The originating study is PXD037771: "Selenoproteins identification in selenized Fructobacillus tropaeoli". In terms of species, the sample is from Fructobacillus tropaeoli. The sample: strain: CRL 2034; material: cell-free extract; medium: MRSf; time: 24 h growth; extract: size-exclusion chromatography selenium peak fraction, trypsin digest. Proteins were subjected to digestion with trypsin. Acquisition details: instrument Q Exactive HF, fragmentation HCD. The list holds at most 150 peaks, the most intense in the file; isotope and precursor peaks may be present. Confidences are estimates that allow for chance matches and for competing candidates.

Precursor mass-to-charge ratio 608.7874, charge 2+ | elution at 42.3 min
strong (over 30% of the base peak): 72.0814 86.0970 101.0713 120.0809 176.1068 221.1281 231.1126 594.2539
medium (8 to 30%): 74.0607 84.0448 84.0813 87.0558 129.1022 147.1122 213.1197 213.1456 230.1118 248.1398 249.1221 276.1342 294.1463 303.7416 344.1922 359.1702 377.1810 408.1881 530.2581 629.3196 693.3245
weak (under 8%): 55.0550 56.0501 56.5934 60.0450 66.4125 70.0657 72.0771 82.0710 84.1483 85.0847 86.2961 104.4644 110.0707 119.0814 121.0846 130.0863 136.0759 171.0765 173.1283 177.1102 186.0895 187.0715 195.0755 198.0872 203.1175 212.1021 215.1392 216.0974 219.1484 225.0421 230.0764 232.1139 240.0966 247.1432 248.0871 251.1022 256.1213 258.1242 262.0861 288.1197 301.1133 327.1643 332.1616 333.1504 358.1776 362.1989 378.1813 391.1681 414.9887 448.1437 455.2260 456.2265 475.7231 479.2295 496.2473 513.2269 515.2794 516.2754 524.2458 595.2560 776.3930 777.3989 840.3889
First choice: FTQFVGENM(ox)K, 99%
Calculated monoisotopic mass: 1215.5594 Da
Neutral mass: 1215.560 Da
Marked peaks: imm V 72.08 | imm T 74.06 | imm E-H2O 84.04 | imm K-NH3 84.08 | imm K-NH3 M+1 85.08 | imm N 87.06 | imm Q 101.07 | imm F 120.08 | imm F M+1 121.08 | y1-H2O+ 129.10 | y1-NH3+ 130.09 | y1+ 147.11 | int. GE 187.07 | int. TQ-H2O 212.10 | int. FV-CO 219.15 | a2+ 221.13 | int. TQ 230.11 | b2-H2O+ 231.11 | b2-H2O+ M+1 232.11 | int. FV 247.14 | b2+ 249.12 | int. NM(ox) 262.09 | y2-H2O+ 276.13 | y2+ 294.15 | int. GEN 301.11 | y3-CH4SO+ 344.19 | b3-H2O+ 359.17 | b3+ 377.18 | b3+ M+1 378.18 | y3-NH3+ 391.17 | y3+ 408.19 | y8-H2O++ 475.72 | b4+ 524.25 | y5-CH4SO+ 530.26 | y5+ 594.25 | y5+ M+1 595.26 | y6-CH4SO+ 629.32 | y6+ 693.32 | y7-CH4SO+ 776.39 | y7-CH4SO+ M+1 777.40 | y7+ 840.39